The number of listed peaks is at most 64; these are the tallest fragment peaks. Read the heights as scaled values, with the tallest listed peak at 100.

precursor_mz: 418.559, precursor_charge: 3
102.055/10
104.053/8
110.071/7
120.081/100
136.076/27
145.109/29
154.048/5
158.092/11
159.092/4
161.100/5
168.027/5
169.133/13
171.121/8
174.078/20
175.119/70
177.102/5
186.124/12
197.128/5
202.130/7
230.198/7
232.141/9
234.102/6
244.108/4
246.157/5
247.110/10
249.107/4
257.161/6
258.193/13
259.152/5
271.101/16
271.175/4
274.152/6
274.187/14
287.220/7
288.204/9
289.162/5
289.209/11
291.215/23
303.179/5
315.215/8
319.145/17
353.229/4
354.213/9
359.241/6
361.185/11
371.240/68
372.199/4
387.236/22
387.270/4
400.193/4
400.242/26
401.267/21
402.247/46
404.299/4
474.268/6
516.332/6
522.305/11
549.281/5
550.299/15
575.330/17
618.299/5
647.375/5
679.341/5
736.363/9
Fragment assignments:
102.06	E immonium
120.08	F immonium
136.08	Y immonium
145.11	intact tag
158.09	y1-NH3
169.13	PV-CO internal
175.12	y1
186.12	y3²⁺
197.13	PV internal
230.20	a1
257.16	y2-NH3
258.19	b1
274.19	y2
353.23	y3-H2O
354.21	y3-NH3
359.24	a2
371.24	y3
387.24	b2
522.31	a3
550.30	b3
575.33	y5
679.34	b4
736.36	b5
Peptide: [+144.1021]-LEYEGFPVR (firm, 99%)
Modified residues: an iTRAQ 4-plex tag on the N-terminus
Calculated monoisotopic mass: 1252.6574 Da
Backbone bonds with an ion: 8 of 8
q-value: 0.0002
Species: Mus musculus
Precursor neutral mass: 1252.655 Da

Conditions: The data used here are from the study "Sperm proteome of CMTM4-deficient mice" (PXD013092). organism=Mus musculus. Recorded for this sample: material: sperm; itraq mix: Cmtm4 knockout and wild type. Digestion protease: trypsin. The mass spectrometer used for acquisition was Q Exactive.